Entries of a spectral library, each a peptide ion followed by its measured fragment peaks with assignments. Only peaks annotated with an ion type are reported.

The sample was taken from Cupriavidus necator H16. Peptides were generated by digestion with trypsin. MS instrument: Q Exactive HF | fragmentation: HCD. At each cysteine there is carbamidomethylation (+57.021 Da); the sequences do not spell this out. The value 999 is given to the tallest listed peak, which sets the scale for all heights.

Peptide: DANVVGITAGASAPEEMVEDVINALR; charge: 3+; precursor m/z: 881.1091
187.071|95 (b2);199.108|77 (internal PE-CO);214.118|65 (internal NV);
227.102|159 (internal PE);288.203|121 (y2);301.114|597 (b3);
356.145|262 (internal PEE);359.240|116 (y3);372.188|246 (a4);
400.182|559 (b4);471.257|71 (a5);473.283|345 (y4);
482.225|64 (b5-NH3);487.185|138 (internal PEEM);499.251|182 (b5);
539.244|90 (b6-NH3);556.271|152 (b6);586.254|91 (internal PEEMV);
586.367|389 (y5);652.330|185 (b7-NH3);669.356|189 (b7);
685.434|249 (y6);757.879|306 (y13 2+);770.406|68 (b8);
800.463|439 (y7);823.431|101 (b9-H2O);841.444|70 (b9);
898.468|71 (b10);929.504|889 (y8);969.499|108 (b11);
1028.574|520 (y9);1109.555|82 (b13-H2O);1159.613|275 (y10);
1288.658|190 (y11);1417.696|78 (y12);1497.729|58 (y13-NH3);
1514.752|999 (y13);1585.788|102 (y14);1672.820|120 (y15);
1800.883|59 (y17)
ID confidence: firm

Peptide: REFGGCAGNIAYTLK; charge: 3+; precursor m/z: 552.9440
120.081|147 (imm(F));129.102|268 (y1-H2O);130.086|114 (y1-NH3);
133.043|402 (imm(C(cam)));136.076|139 (imm(Y));147.113|267 (y1);
172.072|106 (internal GN);243.109|106 (internal AGN);260.197|210 (y2);
274.135|100 (b5 2+);286.154|69 (b2);318.145|118 (internal AYT-H2O);
336.156|156 (internal AYT);361.244|304 (y3);389.668|82 (b7 2+);
433.219|129 (b3);490.240|250 (b4);519.265|80 (a5);
524.308|408 (y4);531.742|123 (b10 2+);547.263|717 (b5);
595.345|999 (y5);679.299|231 (a6);707.293|761 (b6);
708.430|303 (y6);750.336|179 (a7);778.330|216 (b7);
822.473|243 (y7);835.351|358 (b8);862.467|288 (y8-NH3);
879.493|440 (y8);921.399|91 (a9);933.504|125 (y9-NH3);
949.394|621 (b9);950.528|163 (y9)
ID confidence: firm